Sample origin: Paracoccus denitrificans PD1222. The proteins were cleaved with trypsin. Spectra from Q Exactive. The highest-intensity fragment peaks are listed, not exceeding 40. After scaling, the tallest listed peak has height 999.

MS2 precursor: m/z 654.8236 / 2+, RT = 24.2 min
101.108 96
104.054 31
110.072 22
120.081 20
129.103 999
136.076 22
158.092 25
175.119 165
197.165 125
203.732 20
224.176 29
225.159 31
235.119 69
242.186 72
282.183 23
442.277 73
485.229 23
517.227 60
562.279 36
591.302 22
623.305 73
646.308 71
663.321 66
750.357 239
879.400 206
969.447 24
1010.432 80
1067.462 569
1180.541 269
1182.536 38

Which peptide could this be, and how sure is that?
KLGMESTANAMR 99%

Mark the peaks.
1067.462  y(10)
1180.541  y(11)
750.357  y(7)
879.400  y(8)
175.119  y(1)
101.108  a(1)
1010.432  y(9)
242.186  b(2)
646.308  precursor-NH3^2
663.321  y(6)
562.279  y(5)
225.159  b(2)-NH3
104.054  imm M
224.176  b(2)-H2O
158.092  y(1)-NH3
282.183  b(3)-NH3

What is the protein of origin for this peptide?
Peptidase U62, modulator of DNA gyrase (Pden_2687, A1B5I0), residues 328 to 339.

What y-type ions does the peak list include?
y1, y5, y6, y7, y8, y9, y10 and y11.

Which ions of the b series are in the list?
b2.